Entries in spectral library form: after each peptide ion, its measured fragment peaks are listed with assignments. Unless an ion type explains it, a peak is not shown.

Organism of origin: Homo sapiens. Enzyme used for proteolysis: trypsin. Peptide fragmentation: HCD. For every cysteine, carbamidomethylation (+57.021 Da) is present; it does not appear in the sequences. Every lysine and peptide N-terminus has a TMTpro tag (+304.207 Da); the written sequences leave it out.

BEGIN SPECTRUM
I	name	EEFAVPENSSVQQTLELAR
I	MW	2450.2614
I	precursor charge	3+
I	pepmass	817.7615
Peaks
{"mz": 120.081, "i": 30} imm F,
{"mz": 158.092, "i": 4} y1-NH3,
{"mz": 175.119, "i": 30} y1,
{"mz": 197.128, "i": 4} internal-VP,
{"mz": 199.107, "i": 19} internal-PE-CO,
{"mz": 202.082, "i": 5} internal-NS,
{"mz": 215.138, "i": 3} internal-TL,
{"mz": 227.102, "i": 21} internal-PE,
{"mz": 246.156, "i": 8} y2,
{"mz": 305.215, "i": 24} tag ion,
{"mz": 341.145, "i": 20} internal-PEN,
{"mz": 359.240, "i": 12} y3,
{"mz": 406.264, "i": 5} a1,
{"mz": 428.177, "i": 8} internal-PENS,
{"mz": 434.259, "i": 16} b1,
{"mz": 470.765, "i": 4} y8-H2O++,
{"mz": 488.282, "i": 8} y4,
{"mz": 535.311, "i": 4} a2,
{"mz": 563.299, "i": 24} b2,
{"mz": 601.365, "i": 7} y5,
{"mz": 682.379, "i": 10} a3,
{"mz": 702.414, "i": 10} y6,
{"mz": 710.369, "i": 47} b3,
{"mz": 753.411, "i": 15} a4,
{"mz": 781.405, "i": 100} b4,
{"mz": 830.471, "i": 20} y7,
{"mz": 852.479, "i": 12} a5,
{"mz": 880.473, "i": 66} b5,
{"mz": 940.522, "i": 6} y8-H2O,
{"mz": 941.500, "i": 14} y8-NH3,
{"mz": 958.531, "i": 37} y8,
{"mz": 1057.595, "i": 14} y9,
{"mz": 1144.628, "i": 16} y10,
{"mz": 1231.668, "i": 11} y11,
{"mz": 1327.687, "i": 4} y12-H2O,
{"mz": 1328.677, "i": 5} y12-NH3,
{"mz": 1345.711, "i": 11} y12,
{"mz": 1474.746, "i": 9} y13,
{"mz": 1554.786, "i": 8} y14-NH3,
{"mz": 1571.795, "i": 16} y14
END SPECTRUM
Confidence: 99%